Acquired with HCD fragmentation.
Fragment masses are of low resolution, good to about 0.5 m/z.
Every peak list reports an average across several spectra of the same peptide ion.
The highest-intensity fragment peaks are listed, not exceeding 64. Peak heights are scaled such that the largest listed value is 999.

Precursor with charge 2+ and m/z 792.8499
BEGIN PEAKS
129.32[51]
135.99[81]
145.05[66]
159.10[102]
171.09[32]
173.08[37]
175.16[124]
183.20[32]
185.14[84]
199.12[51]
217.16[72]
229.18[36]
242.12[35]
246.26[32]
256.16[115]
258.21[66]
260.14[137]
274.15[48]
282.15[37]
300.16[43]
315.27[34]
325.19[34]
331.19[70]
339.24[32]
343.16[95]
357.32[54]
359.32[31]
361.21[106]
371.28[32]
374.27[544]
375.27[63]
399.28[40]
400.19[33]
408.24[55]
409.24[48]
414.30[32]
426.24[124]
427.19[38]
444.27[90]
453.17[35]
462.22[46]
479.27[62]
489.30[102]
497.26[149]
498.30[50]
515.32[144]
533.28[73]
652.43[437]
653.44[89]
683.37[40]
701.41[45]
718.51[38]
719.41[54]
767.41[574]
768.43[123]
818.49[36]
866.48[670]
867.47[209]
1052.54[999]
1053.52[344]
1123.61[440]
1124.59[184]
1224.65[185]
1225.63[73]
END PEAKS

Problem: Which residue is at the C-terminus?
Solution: R = arginine.

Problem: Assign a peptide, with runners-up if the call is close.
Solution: SGDTTAWVDYDGAAR, 0.99

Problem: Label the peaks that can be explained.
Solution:
135.99  immonium Y
145.05  b2
159.10  immonium W
175.16  y1
229.18  y2-NH3
242.12  b3-H2O
246.26  y2
260.14  b3
300.16  y3-NH3
343.16  b4-H2O
357.32  y4-NH3
361.21  b4
374.27  y4
375.27  y4 M+1
444.27  b5-H2O
462.22  b5
489.30  y5
515.32  b6-H2O
533.28  b6
652.43  y6
653.44  y6 M+1
701.41  b7-H2O
719.41  b7
767.41  y7
768.43  y7 M+1
818.49  b8
866.48  y8
867.47  y8 M+1
1052.54  y9
1053.52  y9 M+1
1123.61  y10
1124.59  y10 M+1
1224.65  y11
1225.63  y11 M+1

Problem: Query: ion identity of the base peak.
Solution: m/z 1052.54: y9, the last 9 residues (WVDYDGAAR), charge 1+.

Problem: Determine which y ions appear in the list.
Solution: y1, y2, y4, y5, y6, y7, y8, y9, y10 and y11.

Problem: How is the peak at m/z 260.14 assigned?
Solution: It is b3 at m/z 260.14: the first 3 residues (SGD), charge 1+.